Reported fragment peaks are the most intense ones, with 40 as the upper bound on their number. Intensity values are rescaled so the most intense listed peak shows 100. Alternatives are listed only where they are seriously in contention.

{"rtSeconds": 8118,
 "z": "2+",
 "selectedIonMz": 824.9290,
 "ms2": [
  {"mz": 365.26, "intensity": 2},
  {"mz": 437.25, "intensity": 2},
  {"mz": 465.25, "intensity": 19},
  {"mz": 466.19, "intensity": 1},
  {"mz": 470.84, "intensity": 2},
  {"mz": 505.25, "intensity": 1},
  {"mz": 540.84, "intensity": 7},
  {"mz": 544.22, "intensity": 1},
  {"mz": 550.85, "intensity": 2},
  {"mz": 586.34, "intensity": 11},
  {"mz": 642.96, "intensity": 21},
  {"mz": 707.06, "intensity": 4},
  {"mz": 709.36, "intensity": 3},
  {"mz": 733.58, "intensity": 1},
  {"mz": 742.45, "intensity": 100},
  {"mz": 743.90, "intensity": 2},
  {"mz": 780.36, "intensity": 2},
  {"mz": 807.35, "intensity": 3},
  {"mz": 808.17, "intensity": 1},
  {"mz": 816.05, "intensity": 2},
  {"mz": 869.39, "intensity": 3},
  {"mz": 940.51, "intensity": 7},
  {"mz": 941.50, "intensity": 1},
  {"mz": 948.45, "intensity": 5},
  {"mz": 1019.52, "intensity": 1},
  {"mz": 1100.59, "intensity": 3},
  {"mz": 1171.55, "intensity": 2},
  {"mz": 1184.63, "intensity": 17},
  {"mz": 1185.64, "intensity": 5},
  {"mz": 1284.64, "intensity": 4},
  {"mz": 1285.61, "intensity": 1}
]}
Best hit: (tmtpro)-C(cam)PPPLAC(cam)ALQAF [99%]
PTMs: a TMTpro tag on the N-terminus, carbamidomethylation on C1 and carbamidomethylation on C7 | Molecular formula: C68[13C]7H118N16[15N]2O19S2 | Theoretical neutral mass: 1647.8438 Da | Error: -0.2 ppm | Explained intensity: 30% | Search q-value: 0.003 | Protein: Proline-, glutamic acid- and leucine-rich protein 1 (PELP1, Q8IZL8)
Ions assigned:
365.26	y3
709.36	y6
1184.63	y11
465.25	b1
869.39	b5
940.51	b6
1100.59	b7
1171.55	b8
1284.64	b9
437.25	a1
466.19	b1 isotope
941.50	b6 isotope
1185.64	y11 isotope
1285.61	b9 isotope

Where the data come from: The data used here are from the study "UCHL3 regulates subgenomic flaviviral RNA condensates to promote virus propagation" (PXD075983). In terms of species, the sample is from Homo sapiens. Sample conditions: strain: HEK293; material: streptavidin pulldown of cell lysate; extract: biotinylated proteins (BASU proximity labelling, streptavidin enrichment); mixed conditions: ZIKV sfRNA-BoxB or control RNA motif, Zika virus or mock infection. The digest was prepared with trypsin. Spectra were recorded on Q Exactive HF using CID fragmentation. Fragment tolerance: 0.5 m/z.